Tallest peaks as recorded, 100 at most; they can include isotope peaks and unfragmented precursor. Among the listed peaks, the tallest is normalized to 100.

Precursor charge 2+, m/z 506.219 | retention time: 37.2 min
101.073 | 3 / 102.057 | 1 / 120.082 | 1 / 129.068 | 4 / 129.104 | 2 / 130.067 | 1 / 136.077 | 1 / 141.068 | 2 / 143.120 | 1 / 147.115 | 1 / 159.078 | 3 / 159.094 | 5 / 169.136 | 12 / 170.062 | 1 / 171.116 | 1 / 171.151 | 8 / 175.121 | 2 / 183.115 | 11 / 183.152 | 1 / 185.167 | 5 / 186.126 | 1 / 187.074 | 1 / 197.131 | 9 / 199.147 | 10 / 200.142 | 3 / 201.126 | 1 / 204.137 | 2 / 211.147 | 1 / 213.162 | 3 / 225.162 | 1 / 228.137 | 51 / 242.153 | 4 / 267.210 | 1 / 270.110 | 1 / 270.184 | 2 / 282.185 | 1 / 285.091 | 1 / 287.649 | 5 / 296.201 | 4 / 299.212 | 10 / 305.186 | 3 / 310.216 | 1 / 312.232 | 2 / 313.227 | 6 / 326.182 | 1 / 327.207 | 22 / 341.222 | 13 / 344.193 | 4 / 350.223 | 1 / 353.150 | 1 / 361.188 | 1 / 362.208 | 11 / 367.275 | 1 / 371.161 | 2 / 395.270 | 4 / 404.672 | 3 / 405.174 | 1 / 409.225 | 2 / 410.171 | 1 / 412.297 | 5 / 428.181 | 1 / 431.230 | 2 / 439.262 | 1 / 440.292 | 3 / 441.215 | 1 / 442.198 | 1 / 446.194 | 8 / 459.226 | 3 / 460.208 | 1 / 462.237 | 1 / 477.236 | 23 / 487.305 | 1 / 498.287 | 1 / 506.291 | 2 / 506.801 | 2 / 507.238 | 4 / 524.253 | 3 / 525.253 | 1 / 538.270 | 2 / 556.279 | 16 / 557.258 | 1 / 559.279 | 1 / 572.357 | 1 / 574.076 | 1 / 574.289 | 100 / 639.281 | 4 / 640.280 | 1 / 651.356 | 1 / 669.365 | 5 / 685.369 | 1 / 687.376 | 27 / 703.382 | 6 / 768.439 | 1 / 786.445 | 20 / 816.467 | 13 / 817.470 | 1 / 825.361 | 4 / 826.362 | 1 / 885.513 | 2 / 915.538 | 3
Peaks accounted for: 175.121 (y1 +R); 409.225 (y3 +AY); 524.253 (y4 +D); 639.281 (y5 +D); 825.361 (y6 +W); 187.074 (b2 +GE); 404.672 (y6-17^2); 159.078 (a2); 102.057 (immonium E); 136.077 (immonium Y); 159.094 (immonium W); 405.174 (y6-17^2+i); 525.253 (y4+i); 640.280 (y5+i); 826.362 (y6+i)
Assignment: GEWDDAYR (probable)
PTMs: none | Chemical formula: C44H58N12O16 | Intensity explained: 6% | Cleavages seen: 5 of 7 | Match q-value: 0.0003 | Neutral mass: 1010.423 Da | Residues whose order the peaks leave open: G1-E2, A6-Y7
Probably mixed in: PVIESAIQR (2+), giving 197.131 (b2); 310.216 (b3); 439.262 (b4); 487.305 (y4); 703.382 (y6); 816.467 (y7); 915.538 (y8)

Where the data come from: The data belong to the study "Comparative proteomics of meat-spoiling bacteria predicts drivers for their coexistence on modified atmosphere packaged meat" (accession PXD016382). Conditions of this sample: material: bacterial cells; medium: meat simulation medium; time: exponential growth phase. The proteins had been digested by trypsin. Acquisition: HCD on Q Exactive HF-X.